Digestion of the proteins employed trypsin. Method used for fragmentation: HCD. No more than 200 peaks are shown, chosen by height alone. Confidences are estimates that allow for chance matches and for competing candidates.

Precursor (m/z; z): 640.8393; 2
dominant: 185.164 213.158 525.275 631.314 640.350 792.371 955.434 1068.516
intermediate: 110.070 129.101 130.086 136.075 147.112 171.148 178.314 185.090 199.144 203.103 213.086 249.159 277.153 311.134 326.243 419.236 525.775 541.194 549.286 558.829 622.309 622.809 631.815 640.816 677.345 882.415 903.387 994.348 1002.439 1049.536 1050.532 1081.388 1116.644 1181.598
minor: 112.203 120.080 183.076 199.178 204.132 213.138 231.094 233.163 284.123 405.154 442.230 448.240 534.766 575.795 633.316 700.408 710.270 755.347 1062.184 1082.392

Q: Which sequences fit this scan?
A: VLIYDGATSDVK [99%]

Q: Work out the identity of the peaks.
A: 129.101 (y1-H2O), 130.086 (y1-NH3), 136.075 (immonium Y), 147.112 (y1), 185.164 (a2), 213.158 (b2), 249.159 (int IY-CO), 277.153 (int IY), 326.243 (b3), 448.240 (y4), 534.766 (y10++), 549.286 (y5), 677.345 (y7), 792.371 (y8), 955.434 (y9), 1068.516 (y10), 1181.598 (y11)

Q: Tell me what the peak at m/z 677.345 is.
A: m/z 677.345 is due to y7, that is, the last 7 residues (GATSDVK), charge 1+.

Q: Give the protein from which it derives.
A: BY PROTMAP: gi|472581860|gb|EMS19575.1| long-chain acyl-CoA synthetase [Rhodosporidium toruloides NP11] gi|647402599|emb|CDR48832.1| RHTO0S20e02344g1_1 [Rhodosporidium toruloides] (FGENESH: predicted gene_15.100, A0A0K3CPQ0, Rhodotorula toruloides), residues 197 to 208.

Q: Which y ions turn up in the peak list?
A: y1, y4, y5, y7, y8, y9, y10 and y11.

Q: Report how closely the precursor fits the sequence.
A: From the calculated m/z, 640.8403, an error of -1.5 ppm follows.